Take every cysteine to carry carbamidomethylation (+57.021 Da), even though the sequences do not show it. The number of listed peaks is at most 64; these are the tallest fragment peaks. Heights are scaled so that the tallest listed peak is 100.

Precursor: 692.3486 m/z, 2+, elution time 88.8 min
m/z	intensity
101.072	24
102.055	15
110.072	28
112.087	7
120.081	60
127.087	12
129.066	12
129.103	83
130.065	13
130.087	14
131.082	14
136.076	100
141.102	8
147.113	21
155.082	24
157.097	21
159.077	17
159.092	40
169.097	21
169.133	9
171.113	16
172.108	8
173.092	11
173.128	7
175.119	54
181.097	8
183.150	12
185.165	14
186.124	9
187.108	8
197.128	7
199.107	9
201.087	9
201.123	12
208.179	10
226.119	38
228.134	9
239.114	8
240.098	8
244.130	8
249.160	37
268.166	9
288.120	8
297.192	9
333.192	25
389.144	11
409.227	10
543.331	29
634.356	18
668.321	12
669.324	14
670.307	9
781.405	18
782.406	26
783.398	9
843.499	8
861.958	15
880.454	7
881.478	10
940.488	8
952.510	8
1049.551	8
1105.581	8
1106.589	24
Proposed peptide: GVSAEYSFPIWK, 99%
Modifications: none; Precursor mass error: -3.2 ppm; Matched intensity: 41%; Cleavages seen: 6 of 11; From protein: POTRA domain-containing protein (SAMM50, A0ABI7YEQ9); Species: Felis catus; Residues whose order the peaks leave open: G1-V2, A4-E5, Y6-F8, P9-I10
What each peak is:
  102.055 imm(E)
  120.081 imm(F)
  129.103 a(2)+
  130.087 y(1)-NH3+
  136.076 imm(Y)
  147.113 y(1)+
  157.097 b(2)+
  159.092 imm(W)
  226.119 b(3)-H2O+
  244.130 b(3)+
  288.120 internal SAE
  333.192 y(2)+
  543.331 y(4)+
  940.488 y(7)+

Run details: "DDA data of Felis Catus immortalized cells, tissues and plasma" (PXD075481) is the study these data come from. Biological source: Felis catus. Sample details: material: brain tissue; health: healthy. Proteolytic enzyme: trypsin. Fragmentation was carried out by HCD, with Q Exactive HF as the instrument.